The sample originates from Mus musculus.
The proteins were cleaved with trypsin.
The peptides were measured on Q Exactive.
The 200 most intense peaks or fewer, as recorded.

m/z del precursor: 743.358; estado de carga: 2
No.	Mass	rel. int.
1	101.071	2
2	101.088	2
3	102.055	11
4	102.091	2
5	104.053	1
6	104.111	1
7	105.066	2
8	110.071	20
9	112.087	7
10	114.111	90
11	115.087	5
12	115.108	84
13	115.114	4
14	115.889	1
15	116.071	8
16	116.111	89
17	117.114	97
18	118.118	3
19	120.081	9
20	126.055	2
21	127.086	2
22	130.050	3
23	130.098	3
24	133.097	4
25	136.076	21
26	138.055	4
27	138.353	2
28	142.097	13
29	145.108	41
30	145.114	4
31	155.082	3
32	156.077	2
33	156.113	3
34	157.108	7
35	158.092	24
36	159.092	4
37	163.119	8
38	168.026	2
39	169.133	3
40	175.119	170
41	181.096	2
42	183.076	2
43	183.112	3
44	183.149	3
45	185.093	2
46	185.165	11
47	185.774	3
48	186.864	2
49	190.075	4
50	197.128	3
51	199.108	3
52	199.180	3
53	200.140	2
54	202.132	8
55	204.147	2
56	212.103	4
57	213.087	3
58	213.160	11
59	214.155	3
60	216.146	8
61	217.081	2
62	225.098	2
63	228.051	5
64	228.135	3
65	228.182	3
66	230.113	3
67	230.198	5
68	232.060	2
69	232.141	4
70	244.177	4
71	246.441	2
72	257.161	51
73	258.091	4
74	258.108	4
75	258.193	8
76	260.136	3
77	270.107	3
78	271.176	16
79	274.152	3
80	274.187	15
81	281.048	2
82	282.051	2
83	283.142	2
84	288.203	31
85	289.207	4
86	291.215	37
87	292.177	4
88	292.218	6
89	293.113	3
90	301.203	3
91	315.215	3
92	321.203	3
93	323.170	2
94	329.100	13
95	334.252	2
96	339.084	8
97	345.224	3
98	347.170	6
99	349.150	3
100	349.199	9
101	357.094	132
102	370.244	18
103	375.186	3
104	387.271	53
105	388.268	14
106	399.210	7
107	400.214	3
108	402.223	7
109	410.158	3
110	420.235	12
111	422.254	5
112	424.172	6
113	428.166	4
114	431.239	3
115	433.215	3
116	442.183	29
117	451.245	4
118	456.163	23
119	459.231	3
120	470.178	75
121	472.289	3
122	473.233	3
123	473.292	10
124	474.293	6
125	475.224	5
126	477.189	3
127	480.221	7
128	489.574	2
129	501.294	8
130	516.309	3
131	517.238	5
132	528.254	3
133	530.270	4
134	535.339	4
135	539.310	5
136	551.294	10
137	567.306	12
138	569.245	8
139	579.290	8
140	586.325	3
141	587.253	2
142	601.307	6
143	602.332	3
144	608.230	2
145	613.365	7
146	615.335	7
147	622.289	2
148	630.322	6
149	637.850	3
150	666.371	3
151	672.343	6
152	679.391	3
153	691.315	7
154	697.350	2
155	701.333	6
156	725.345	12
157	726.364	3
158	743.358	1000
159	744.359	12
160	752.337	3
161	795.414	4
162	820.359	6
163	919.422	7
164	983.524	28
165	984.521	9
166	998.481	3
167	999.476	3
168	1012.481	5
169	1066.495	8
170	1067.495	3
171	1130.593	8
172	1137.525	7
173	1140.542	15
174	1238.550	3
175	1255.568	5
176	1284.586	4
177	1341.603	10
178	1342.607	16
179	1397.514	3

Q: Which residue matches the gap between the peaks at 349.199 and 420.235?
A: A residue mass of 71.037, that of alanine (A), matches the observed gap of 71.036.

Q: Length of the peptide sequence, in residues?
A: It has 11 residues.

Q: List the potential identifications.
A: [iTRAQ4plex]-GFAFVEYESHR 0.90

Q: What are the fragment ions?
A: 175.119 -> y1, 399.210 -> y3, 528.254 -> y4, 691.315 -> y5, 820.359 -> y6, 919.422 -> y7, 1066.495 -> y8, 1137.525 -> y9, 1284.586 -> y10, 202.132 -> b1, 349.199 -> b2, 420.235 -> b3, 567.306 -> b4, 666.371 -> b5, 795.414 -> b6, 157.108 -> y1-H2O, 158.092 -> y1-NH3, 402.223 -> b3-H2O, 321.203 -> a2, 539.310 -> a4, 102.055 -> E immonium, 110.071 -> H immonium, 112.087 -> R-NH3 immonium, 120.081 -> F immonium, 136.076 -> Y immonium, 145.108 -> intact tag, 114.111 -> tag reporter, 115.108 -> tag reporter, 115.114 -> tag reporter, 116.111 -> tag reporter, 117.114 -> tag reporter, 118.118 -> tag reporter M+1, 400.214 -> y3 M+1, 1067.495 -> y8 M+1

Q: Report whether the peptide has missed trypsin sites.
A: Count: 0.